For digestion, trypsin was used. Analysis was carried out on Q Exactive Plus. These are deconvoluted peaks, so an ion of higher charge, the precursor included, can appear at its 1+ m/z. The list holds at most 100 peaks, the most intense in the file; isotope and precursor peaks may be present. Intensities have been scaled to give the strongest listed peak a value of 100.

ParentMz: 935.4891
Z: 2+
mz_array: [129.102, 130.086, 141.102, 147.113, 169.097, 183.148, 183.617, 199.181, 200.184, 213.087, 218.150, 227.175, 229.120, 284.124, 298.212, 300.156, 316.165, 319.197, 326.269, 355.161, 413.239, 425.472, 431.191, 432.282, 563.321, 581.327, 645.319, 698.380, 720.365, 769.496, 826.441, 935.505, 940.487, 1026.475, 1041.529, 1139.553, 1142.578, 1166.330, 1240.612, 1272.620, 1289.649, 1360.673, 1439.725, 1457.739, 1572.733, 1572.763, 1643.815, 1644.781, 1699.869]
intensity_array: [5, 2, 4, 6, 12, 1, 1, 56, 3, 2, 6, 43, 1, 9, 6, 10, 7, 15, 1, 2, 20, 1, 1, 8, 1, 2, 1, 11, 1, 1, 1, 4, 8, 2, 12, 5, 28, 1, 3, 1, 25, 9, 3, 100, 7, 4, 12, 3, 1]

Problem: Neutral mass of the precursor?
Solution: Evaluating 2 × (m/z − 1.00728) gives 1868.964 Da.

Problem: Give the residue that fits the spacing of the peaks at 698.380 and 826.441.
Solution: Here the gap is 128.061, a match for glutamine (Q) with its residue mass of 128.059.

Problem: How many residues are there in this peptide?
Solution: 17 amino acid residues.

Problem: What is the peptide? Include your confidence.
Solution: IIADPAFTTNQHEITAK 99%

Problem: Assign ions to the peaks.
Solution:
ion	m/z
y1-H2O+	129.102
y1-NH3+	130.086
int. PA-CO	141.102
y1+	147.113
int. PA	169.097
a2+	199.181
a2+ isotope	200.184
int. DP	213.087
y2+	218.150
b2+	227.175
int. ADP	284.124
b3+	298.212
int. IAD	300.156
int. PAF	316.165
y3+	319.197
int. ADPA	355.161
b4+	413.239
int. DPAF	431.191
y4+	432.282
b6-H2O+	563.321
b6+	581.327
y6+	698.380
y13-H2O++	720.365
y7+	826.441
y8+	940.487
y9+	1041.529
y10+	1142.578
y11-NH3+	1272.620
y11+	1289.649
y12+	1360.673
y13-H2O+	1439.725
y13+	1457.739
y14+	1572.763
y15+	1643.815